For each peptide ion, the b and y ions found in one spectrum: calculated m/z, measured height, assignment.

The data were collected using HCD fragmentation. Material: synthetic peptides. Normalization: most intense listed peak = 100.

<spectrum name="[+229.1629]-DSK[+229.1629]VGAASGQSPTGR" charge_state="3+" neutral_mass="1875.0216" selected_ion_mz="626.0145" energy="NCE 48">
<mz_array>175.119 215.624 232.140 333.188 345.197 395.247 430.241 432.229 444.781 473.292 508.811 517.273 544.329 587.845 616.356 645.331 680.385 702.353 722.907 723.901 766.423 789.385 851.462 931.459 988.481 1016.614 1087.549 1231.705</mz_array>
<intensity_array>95 3 28 9 100 42 64 37 27 67 75 34 53 40 57 9 35 22 5 8 16 21 9 14 46 4 23 4</intensity_array>
<ann>"y1" "y4++" "y2" "y3" "b1" "b3++" "y4" "b2" "b4++" "b5++" "b6++" "y5" "b7++" "b8++" "b9++" "y6" "b10++" "y7" "y13++" "b11++" "y14++" "y8" "b14++" "y10" "y11" "b6" "y12" "b9"</ann>
</spectrum>

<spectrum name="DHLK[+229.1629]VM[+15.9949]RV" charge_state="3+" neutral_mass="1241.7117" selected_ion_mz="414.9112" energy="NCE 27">
<mz_array>253.093 274.187 362.221 366.177 411.755 421.223 439.278 495.820 520.291</mz_array>
<intensity_array>100 4 31 18 8 7 43 57 15</intensity_array>
<ann>"b2" "y2" "b4++" "b3" "b5++" "y3" "y5++" "y6++" "y4"</ann>
</spectrum>

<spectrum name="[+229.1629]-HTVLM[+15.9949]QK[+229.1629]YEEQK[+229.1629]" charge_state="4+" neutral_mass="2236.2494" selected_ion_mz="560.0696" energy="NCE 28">
<mz_array>234.642 252.671 284.176 317.192 340.718 367.229 376.276 414.236 438.265 463.245 468.277 470.938 478.265 492.620 504.334 519.950 535.634 557.644 567.345 578.648 621.334 633.377 641.874 656.894 680.429 705.903 738.426 762.419 779.421 802.947 827.465 835.963 867.468 925.483</mz_array>
<intensity_array>7 3 25 8 39 8 35 43 100 6 20 2 15 27 41 7 37 23 56 16 2 49 29 18 17 35 6 22 26 5 6 11 3 15</intensity_array>
<ann>"b2++" "y2++" "b3++" "y3++" "b4++" "b1" "y1" "b5++" "b7+++" "y5++" "b2" "y7+++" "b6++" "b8+++" "y2" "y8+++" "b9+++" "y9+++" "b3" "b10+++" "b11+++" "y3" "y6++" "b7++" "b4" "y7++" "b8++" "y4" "y8++" "b9++" "b5" "y9++" "b10++" "y5"</ann>
</spectrum>

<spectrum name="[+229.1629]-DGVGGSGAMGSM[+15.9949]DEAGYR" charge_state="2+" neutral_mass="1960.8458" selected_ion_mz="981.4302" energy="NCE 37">
<mz_array>175.119 338.182 345.197 395.204 402.219 466.241 501.287 558.308 595.283 615.330 702.362 710.310 759.383 830.421 961.461 1018.482 1105.515 1367.577 1560.642</mz_array>
<intensity_array>39 6 61 9 40 50 44 23 100 14 15 10 18 38 16 9 9 3 3</intensity_array>
<ann>"y1" "y2" "b1" "y3" "b2" "y4" "b3" "b4" "y5" "b5" "b6" "y6" "b7" "b8" "b9" "b10" "b11" "b13" "y16"</ann>
</spectrum>

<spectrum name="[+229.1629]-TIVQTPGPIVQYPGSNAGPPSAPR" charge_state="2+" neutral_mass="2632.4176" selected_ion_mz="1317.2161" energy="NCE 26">
<mz_array>175.119 272.172 331.218 343.209 444.302 527.294 543.370 624.346 671.429 681.368 752.405 772.477 866.448 926.551 931.481 982.005 1010.501 1046.035 1107.554 1136.688 1235.756 1270.617 1363.815 1398.676 1497.745 1526.878 1707.881 1861.956</mz_array>
<intensity_array>1 6 7 3 18 2 27 9 36 7 3 100 2 6 10 3 1 1 22 6 4 8 4 5 3 6 1 9</intensity_array>
<ann>"y1" "y2" "b1" "y3" "b2" "y5" "b3" "y6" "b4" "y7" "y8" "b5" "y9" "b7" "y19++" "y20++" "y11" "y21++" "y12" "b9" "b10" "y13" "b11" "y14" "y15" "b12" "y17" "y19"</ann>
</spectrum>

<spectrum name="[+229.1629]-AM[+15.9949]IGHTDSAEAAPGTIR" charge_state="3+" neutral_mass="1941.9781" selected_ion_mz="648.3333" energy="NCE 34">
<mz_array>175.119 272.166 288.203 301.207 378.207 389.251 428.731 446.272 448.243 486.245 529.761 543.325 561.327 565.279 614.362 618.348 629.800 663.326 665.319 685.399 691.837 700.838 755.407 814.442 885.479 972.511 1087.538 1188.585</mz_array>
<intensity_array>17 9 2 4 45 3 27 3 12 65 38 100 11 23 49 41 52 3 35 84 7 15 11 57 33 49 41 31</intensity_array>
<ann>"y1" "y5++" "y2" "b1" "b5++" "y3" "b6++" "y4" "b2" "b7++" "b8++" "y5" "b3" "b9++" "y6" "b4" "b10++" "y13++" "b11++" "y7" "y14++" "b12++" "b5" "y8" "y9" "y10" "y11" "y12"</ann>
</spectrum>

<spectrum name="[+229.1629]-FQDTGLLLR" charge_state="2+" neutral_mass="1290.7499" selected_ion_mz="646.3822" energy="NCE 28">
<mz_array>175.119 288.203 377.239 505.297 620.324 672.440 778.393 787.467 891.477 915.526 1004.561 1117.646</mz_array>
<intensity_array>32 3 9 3 97 100 7 4 19 9 17 19</intensity_array>
<ann>"y1" "y2" "b1" "b2" "b3" "y6" "b5" "y7" "b6" "y8" "b7" "b8"</ann>
</spectrum>

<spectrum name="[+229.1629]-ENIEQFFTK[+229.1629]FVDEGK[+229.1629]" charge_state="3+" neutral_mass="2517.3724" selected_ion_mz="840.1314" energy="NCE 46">
<mz_array>359.213 376.276 433.297 473.256 562.340 586.340 640.884 677.367 691.408 715.382 764.942 776.435 798.445 843.441 871.980 923.504 979.027 990.509 1137.578 1238.625 1280.761</mz_array>
<intensity_array>64 18 43 100 47 37 2 25 2 57 1 16 5 44 2 16 1 17 7 4 2</intensity_array>
<ann>"b1" "y1" "y2" "b2" "y3" "b3" "y7++" "y4" "y8++" "b4" "y9++" "y5" "b9++" "b5" "b10++" "y6" "b12++" "b6" "b7" "b8" "y7"</ann>
</spectrum>

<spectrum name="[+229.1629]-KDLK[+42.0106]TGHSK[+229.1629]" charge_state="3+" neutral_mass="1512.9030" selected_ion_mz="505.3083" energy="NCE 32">
<mz_array>300.687 329.198 376.276 379.722 429.268 463.308 464.774 521.316 526.309 569.825 586.376 600.367 657.388 756.482 758.436 857.529 914.551</mz_array>
<intensity_array>31 12 100 19 9 70 6 21 10 8 14 24 21 19 24 7 9</intensity_array>
<ann>"y3++" "y4++" "y1" "y5++" "b5++" "y2" "y6++" "y7++" "b7++" "b8++" "b3" "y3" "y4" "b4" "y5" "b5" "b6"</ann>
</spectrum>

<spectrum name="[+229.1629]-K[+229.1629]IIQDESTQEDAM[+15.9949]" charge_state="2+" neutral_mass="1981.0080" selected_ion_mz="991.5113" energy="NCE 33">
<mz_array>166.053 237.090 352.117 481.160 587.428 593.366 609.218 636.882 687.406 700.512 710.266 751.435 813.596 815.956 873.470 908.988 941.655 1056.682 1185.724 1272.756 1373.804 1501.863 1630.905 1745.932</mz_array>
<intensity_array>28 19 7 4 19 23 3 15 20 14 2 33 16 32 100 27 9 18 10 8 6 4 2 1</intensity_array>
<ann>"y1" "y2" "y3" "y4" "b1" "b6++" "y5" "b7++" "b8++" "b2" "y6" "b9++" "b3" "b10++" "b11++" "b12++" "b4" "b5" "b6" "b7" "b8" "b9" "b10" "b11"</ann>
</spectrum>